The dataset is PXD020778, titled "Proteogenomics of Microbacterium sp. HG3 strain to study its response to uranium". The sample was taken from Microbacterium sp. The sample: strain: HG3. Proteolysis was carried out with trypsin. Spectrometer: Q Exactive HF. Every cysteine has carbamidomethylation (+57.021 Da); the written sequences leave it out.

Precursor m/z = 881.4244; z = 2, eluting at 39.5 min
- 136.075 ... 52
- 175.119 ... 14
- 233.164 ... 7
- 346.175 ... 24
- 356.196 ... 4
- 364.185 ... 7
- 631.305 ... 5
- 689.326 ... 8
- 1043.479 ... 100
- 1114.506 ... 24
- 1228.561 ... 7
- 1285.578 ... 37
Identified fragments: 136.075 Imm-Y, 175.119 y1, 346.175 b3-H2O, 356.196 LGNA internal, 364.185 b3, 631.305 b6-NH3, 689.326 y5, 1043.479 y9, 1114.506 y10, 1228.561 y11, 1285.578 y12
Best candidate: ISYLGNAPAADEQQER
Confidence: 90%
Not ruled out: -
Modifications: none | Precursor mass error: +0.7 ppm | Bond coverage: 7 of 15 | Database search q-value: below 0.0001 | Observed mass: 1760.834 Da | Residues whose order the peaks leave open: I1-Y3, P8-D11, E12-E15